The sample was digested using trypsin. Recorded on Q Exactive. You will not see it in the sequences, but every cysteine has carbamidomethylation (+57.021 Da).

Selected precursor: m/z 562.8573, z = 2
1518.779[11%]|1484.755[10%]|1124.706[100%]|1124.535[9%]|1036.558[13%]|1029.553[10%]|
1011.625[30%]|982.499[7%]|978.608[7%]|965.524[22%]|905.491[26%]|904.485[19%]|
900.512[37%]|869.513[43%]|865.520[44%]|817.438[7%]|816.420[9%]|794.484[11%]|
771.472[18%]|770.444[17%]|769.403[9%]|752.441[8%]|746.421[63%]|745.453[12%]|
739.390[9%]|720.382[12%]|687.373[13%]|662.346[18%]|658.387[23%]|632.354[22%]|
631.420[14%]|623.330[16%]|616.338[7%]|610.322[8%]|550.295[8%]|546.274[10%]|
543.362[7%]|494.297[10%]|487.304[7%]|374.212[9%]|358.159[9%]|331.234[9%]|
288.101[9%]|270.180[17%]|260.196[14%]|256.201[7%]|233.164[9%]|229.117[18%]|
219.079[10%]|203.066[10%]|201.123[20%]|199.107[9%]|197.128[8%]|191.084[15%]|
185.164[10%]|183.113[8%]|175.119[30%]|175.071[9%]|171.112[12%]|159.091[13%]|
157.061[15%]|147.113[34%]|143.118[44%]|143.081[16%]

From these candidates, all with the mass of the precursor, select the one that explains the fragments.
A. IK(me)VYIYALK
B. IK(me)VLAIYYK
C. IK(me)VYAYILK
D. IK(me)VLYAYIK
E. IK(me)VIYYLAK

A fits best.

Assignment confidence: highly likely, 90%
Ion assignments:
147.113: y1
260.196: y2
331.234: y3
494.297: y4
770.444: y6
869.513: y7
1011.625: y8
256.201: b2
631.420: b5
794.484: b6
865.520: b7
978.608: b8
1124.706: parent